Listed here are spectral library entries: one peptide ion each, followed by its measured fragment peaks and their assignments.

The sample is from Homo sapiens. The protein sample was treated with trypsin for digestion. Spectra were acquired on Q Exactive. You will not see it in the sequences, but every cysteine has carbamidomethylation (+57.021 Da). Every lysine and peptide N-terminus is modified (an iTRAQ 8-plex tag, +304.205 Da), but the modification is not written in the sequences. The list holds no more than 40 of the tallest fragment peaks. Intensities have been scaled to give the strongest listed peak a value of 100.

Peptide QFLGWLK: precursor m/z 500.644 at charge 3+
- 130.065(37)
- 132.081(21)
- 136.076(17)
- 139.087(7)
- 141.093(10)
- 141.102(8)
- 143.100(18)
- 144.081(7)
- 145.100(10)
- 145.110(13)
- 147.109(15)
- 149.116(7)
- 153.109(11)
- 159.092(100) [immonium W]
- 170.060(10)
- 171.092(9)
- 187.087(11)
- 201.183(48)
- 203.184(16)
- 205.191(10)
- 216.113(7) [internal-GW-CO]
- 219.193(31)
- 221.194(13)
- 223.200(7)
- 244.108(8) [internal-GW]
- 305.210(15) [whole tag]
- 418.294(9)
- 424.282(10)
- 433.269(45) [b1]
- 451.316(74) [y1]
- 452.273(38)
- 551.347(6)
- 552.353(21)
- 564.400(20) [y2]
- 580.338(27) [b2]
- 587.348(8)
- 615.341(18)
- 693.421(10) [b3]
- 737.409(12)
- 750.444(21) [b4]
P(correct): 99%

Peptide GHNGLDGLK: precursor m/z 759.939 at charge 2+
- 110.072(20) [immonium H]
- 139.087(8)
- 141.093(20)
- 141.103(7)
- 143.100(29)
- 145.100(31)
- 145.110(14)
- 147.108(18)
- 158.081(6)
- 159.104(13)
- 160.088(50)
- 161.111(11)
- 162.094(63)
- 163.111(17)
- 171.076(10)
- 175.119(13)
- 188.111(8)
- 201.183(100)
- 203.184(33)
- 205.191(10)
- 219.193(40)
- 221.194(15)
- 305.210(16) [whole tag]
- 323.219(7)
- 335.683(7) [b4++]
- 362.231(35) [b1]
- 451.315(30) [y1]
- 471.296(18) [a2]
- 478.249(9) [b7++]
- 499.292(18) [b2]
- 613.335(16) [b3]
- 621.421(22) [y3]
- 670.357(10) [b4]
- 710.414(8)
- 783.444(7) [b5]
- 898.464(22) [b6]
- 955.490(8) [b7]
- 1068.566(8) [b8]
- 1196.662(8)
- 1214.675(27)
P(correct): 99%

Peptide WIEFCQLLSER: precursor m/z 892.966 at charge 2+
- 110.072(44)
- 126.055(19)
- 130.065(17)
- 136.076(34)
- 139.086(17)
- 141.093(35)
- 141.102(18)
- 143.100(51)
- 145.100(43)
- 145.110(27)
- 147.109(37)
- 149.116(14)
- 159.092(26) [immonium W]
- 160.088(29)
- 162.094(20)
- 163.098(30)
- 163.111(21)
- 167.081(14)
- 175.119(54) [y1]
- 201.183(100)
- 203.184(48)
- 205.190(25)
- 219.193(43)
- 221.195(22)
- 229.117(23)
- 255.086(36)
- 257.092(15)
- 259.093(27)
- 284.123(22)
- 304.229(17)
- 305.210(42) [whole tag]
- 404.278(61)
- 451.315(53)
- 463.295(20) [a1]
- 491.289(39) [b1]
- 905.448(15) [y7]
- 1052.517(22) [y8]
- 1181.558(30) [y9]
- 1294.646(37) [y10]
- 1480.726(61)
P(correct): 99%

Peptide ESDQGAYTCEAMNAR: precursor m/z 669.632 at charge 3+
- 136.076(100) [immonium Y]
- 141.093(17)
- 143.100(20)
- 145.100(20)
- 145.110(11)
- 147.109(24)
- 158.093(12) [y1-NH3]
- 160.088(32)
- 162.095(32)
- 163.098(44)
- 175.119(35) [y1]
- 201.183(41)
- 203.184(25)
- 219.193(26)
- 221.194(12)
- 303.177(15)
- 305.210(26) [whole tag]
- 360.199(13) [y3]
- 376.285(11)
- 404.278(60)
- 411.200(23)
- 434.253(37) [b1]
- 451.315(30)
- 491.238(18) [y4]
- 517.362(17)
- 521.284(11) [b2]
- 562.276(45) [y5]
- 566.342(13)
- 636.311(37) [b3]
- 691.318(31) [y6]
- 734.433(15)
- 764.369(12) [b4]
- 821.384(40) [b5]
- 851.349(30) [y7]
- 864.432(13) [a6]
- 892.428(42) [b6]
- 952.396(27) [y8]
- 1031.506(17)
- 1032.510(21)
- 1115.461(12) [y9]
P(correct): 99%

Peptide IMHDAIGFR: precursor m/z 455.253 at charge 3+
- 104.053(5) [immonium M]
- 110.072(7) [immonium H]
- 112.087(4) [immonium R-NH3]
- 136.076(3)
- 141.093(4)
- 143.100(6)
- 145.100(5)
- 145.110(3)
- 147.109(4)
- 153.108(11)
- 158.092(8) [y1-NH3]
- 161.111(3)
- 163.111(4)
- 167.093(100)
- 175.119(9) [y1]
- 201.183(7)
- 215.114(6)
- 219.192(4)
- 243.133(4)
- 280.177(3)
- 304.227(3)
- 305.209(7)
- 308.172(4)
- 326.128(4)
- 349.210(4)
- 358.213(5)
- 362.182(4) [y3-NH3]
- 372.211(11)
- 379.208(13) [y3]
- 390.298(6) [a1]
- 408.211(5) [y7++]
- 418.293(38) [b1]
- 420.240(3)
- 451.315(5)
- 490.239(3)
- 508.252(12)
- 521.340(5) [a2]
- 549.334(15) [b2]
- 621.335(19)
- 815.414(4) [y7]
P(correct): 95%